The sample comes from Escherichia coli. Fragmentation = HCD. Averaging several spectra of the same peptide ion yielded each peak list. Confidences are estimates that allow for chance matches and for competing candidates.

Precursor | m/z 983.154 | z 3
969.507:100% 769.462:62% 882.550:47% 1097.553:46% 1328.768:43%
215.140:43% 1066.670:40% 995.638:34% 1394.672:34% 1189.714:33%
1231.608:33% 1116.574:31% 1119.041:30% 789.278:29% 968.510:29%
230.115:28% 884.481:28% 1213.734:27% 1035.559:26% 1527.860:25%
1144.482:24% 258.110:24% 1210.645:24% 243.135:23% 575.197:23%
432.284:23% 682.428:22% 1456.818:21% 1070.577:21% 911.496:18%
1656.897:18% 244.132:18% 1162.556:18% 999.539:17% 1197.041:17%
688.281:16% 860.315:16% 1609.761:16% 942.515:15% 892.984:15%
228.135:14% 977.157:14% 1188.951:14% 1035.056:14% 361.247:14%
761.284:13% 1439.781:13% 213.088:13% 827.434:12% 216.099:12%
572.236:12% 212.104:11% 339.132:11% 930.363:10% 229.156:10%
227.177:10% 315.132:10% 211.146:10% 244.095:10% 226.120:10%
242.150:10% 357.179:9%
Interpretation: QTGCAMLCAANVQEAQDFALISHIATLK
Assignment confidence: 99%
Alternative assignments: n/a
Modified residues: none
Formula: C126H207N35O40S3
Order taken from the database: Q1-T2, G3-C8, H23-I24, T26-K28
What each peak is: 212.104 -> b2-18, 213.088 -> b2-17, 215.140 -> internal TL, 216.099 -> internal QD-28, 227.177 -> internal LI, 228.135 -> internal VQ, 230.115 -> b2, 244.095 -> internal QD, 258.110 -> internal QE, 315.132 -> internal AQD, 357.179 -> internal VQE, 361.247 -> y3, 432.284 -> y4, 575.197 -> b6-17, 682.428 -> y6, 688.281 -> b7-17, 769.462 -> y7, 882.550 -> y8, 884.481 -> y16-17^2, 892.984 -> y16^2, 942.515 -> y17^2, 977.157 -> parent-18^3, 995.638 -> y9, 999.539 -> y18^2, 1035.056 -> y19^2, 1035.559 -> y19^2 13C, 1066.670 -> y10, 1070.577 -> y20^2, 1213.734 -> y11, 1328.768 -> y12, 1439.781 -> y13-17, 1456.818 -> y13, 1527.860 -> y14, 1656.897 -> y15